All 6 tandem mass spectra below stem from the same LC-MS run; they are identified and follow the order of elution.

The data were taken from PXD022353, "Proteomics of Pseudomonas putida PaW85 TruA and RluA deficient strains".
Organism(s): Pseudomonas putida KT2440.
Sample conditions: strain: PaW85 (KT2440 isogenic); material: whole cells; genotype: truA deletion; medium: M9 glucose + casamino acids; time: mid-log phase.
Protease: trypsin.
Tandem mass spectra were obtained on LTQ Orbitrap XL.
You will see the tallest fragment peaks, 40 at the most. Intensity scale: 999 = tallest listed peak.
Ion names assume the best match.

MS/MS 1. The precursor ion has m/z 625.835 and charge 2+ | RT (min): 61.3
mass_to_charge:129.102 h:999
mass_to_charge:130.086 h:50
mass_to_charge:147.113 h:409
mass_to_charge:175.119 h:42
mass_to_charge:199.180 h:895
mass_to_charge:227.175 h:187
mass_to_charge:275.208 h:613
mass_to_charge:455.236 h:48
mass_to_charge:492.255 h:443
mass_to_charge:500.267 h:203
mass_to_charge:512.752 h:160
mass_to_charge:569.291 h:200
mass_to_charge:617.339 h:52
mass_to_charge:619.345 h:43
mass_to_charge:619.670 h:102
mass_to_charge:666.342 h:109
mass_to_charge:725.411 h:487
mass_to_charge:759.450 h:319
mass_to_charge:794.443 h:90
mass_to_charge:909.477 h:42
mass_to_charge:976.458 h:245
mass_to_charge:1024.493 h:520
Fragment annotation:
mz,ion
129.102,y1-18
199.180,a2
275.208,y2
1024.493,y8
147.113,y1
976.458,b8
569.291,y9^2+
227.175,b2
512.752,y8^2+
666.342,y5
794.443,y6
130.086,y1-17
455.236,y7^2+
909.477,y7
Peptide: LLDDKFEDKK (0.99)
Molecular formula: C56H91N13O19
Explained intensity: 73%
Order not shown by the fragments: F6-D8

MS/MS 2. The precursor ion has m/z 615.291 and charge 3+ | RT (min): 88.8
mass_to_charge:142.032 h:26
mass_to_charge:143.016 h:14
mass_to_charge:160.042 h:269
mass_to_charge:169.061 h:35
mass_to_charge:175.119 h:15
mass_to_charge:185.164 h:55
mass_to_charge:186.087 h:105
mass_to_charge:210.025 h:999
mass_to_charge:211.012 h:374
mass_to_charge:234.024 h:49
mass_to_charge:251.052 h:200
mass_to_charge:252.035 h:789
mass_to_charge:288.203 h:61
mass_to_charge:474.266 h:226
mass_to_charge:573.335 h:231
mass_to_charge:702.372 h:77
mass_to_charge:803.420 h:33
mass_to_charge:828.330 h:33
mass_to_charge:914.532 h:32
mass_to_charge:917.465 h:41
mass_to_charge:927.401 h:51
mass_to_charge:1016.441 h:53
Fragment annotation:
mz,ion
573.335,y5
474.266,y4
186.087,b2
702.372,y6
288.203,y2
927.401,b9
917.465,y8
169.061,b2-17
828.330,b8
803.420,y7
175.119,y1
Peptide: GQMSSHEAVNTEVGELR (0.99)
Molecular formula: C74H122N24O29S
Explained intensity: 24%
Order not shown by the fragments: G1-Q2, M3-A8, G14-E15

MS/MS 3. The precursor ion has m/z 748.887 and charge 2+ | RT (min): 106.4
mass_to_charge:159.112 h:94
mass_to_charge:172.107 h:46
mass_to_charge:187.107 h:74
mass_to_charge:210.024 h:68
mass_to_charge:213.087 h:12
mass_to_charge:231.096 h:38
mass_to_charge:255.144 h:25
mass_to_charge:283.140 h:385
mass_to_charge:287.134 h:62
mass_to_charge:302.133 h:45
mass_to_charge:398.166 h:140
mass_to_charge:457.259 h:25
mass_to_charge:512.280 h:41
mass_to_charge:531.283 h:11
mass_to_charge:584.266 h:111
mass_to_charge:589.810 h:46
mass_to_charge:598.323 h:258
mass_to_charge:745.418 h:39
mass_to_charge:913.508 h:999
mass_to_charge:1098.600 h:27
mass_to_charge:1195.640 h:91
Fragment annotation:
mz,ion
913.508,y8
283.140,internal PGQ
598.323,y11^2+
398.166,internal DPGQ
584.266,b6
159.112,a2
1195.640,y11
187.107,b2
589.810,y11-17^2+
302.133,b3
512.280,y9-18^2+
745.418,y6
457.259,y8^2+
213.087,internal DP
531.283,y4
Peptide: SVDPGQPATLELNR (0.90)
Molecular formula: C63H105N19O23
Explained intensity: 90%
Order not shown by the fragments: S1-V2, P4-Q6, P7-A8, T9-L10, E11-R14

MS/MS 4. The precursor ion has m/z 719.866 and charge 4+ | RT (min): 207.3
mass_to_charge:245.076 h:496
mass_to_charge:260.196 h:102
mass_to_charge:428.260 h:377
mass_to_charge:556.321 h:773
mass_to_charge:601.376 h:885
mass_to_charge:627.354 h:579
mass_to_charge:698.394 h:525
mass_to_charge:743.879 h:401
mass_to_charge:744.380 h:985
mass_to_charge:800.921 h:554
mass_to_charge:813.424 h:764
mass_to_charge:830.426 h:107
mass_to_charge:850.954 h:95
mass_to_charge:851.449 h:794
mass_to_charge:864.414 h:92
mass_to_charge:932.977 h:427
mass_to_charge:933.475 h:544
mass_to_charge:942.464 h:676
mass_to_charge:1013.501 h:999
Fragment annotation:
mz,ion
1013.501,b10
601.376,y5
556.321,b5
813.424,b8
942.464,b9
627.354,b6
698.394,b7
245.076,internal DE
743.879,y13^2+
428.260,b4
260.196,y2
850.954,y15^2+
Peptide: RTGIQAADEAYTLGLFHDC(cam)GVPLMLK (0.90)
Molecular formula: C127H202N34O38S2
Explained intensity: 66%
Order not shown by the fragments: R1-I4, T12-L13, G14-V21, P22-M24, L25-K26

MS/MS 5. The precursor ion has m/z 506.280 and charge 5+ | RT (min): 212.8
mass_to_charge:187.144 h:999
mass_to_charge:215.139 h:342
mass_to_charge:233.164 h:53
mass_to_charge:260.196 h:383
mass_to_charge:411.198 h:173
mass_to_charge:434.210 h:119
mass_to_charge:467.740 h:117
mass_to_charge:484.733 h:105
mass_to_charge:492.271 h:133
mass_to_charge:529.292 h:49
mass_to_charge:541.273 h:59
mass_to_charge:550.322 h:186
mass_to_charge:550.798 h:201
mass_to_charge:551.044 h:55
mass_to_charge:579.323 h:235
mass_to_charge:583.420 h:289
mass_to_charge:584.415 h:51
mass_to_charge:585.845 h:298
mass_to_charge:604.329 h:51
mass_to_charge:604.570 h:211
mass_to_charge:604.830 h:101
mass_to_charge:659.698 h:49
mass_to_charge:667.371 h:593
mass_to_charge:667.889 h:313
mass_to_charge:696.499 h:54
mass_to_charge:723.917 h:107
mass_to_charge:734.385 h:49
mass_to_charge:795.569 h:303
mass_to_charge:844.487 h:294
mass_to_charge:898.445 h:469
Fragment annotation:
mz,ion
187.144,a2
667.371,y12^2+
260.196,y2
215.139,b2
585.845,y11^2+
844.487,y7
550.322,y10^2+
467.740,b9^2+
723.917,y13^2+
541.273,b10^2+
Peptide: LTLSHSASHFLYAAAIGLREELK (0.90)
Molecular formula: C115H183N31O33
Explained intensity: 52%
Order not shown by the fragments: L1-T2, L3-H9, A14-I16, G17-E21, L22-K23

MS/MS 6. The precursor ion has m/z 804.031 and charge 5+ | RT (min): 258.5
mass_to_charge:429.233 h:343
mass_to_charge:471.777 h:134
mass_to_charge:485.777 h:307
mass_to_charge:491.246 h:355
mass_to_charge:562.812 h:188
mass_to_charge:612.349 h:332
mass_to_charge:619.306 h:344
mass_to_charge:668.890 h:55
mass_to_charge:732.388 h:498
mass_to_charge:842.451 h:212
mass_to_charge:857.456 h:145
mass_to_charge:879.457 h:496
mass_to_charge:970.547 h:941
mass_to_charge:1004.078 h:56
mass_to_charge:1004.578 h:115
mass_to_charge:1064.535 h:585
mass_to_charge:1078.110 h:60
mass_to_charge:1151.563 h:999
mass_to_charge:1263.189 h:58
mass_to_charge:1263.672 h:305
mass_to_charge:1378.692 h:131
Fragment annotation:
mz,ion
1151.563,y10
970.547,b8
1064.535,y9
732.388,y6
879.457,y7
491.246,y4
619.306,y5
429.233,b7^2+
612.349,b11^2+
485.777,b8^2+
842.451,b23^3+
562.812,b10^2+
857.456,b7
1378.692,y12
1004.578,b18^2+ 13C
1263.189,b23^2+
1004.078,b18^2+
668.890,b12^2+
Peptide: LLHIHENIPGVLSEINKVFAENGINISGQFLQTNEK (0.90)
Molecular formula: C180H287N49O55
Explained intensity: 93%
Order not shown by the fragments: L1-N7, P9-G10, S13-V18, F19-G23, N25-I26, G28-Q29, T33-K36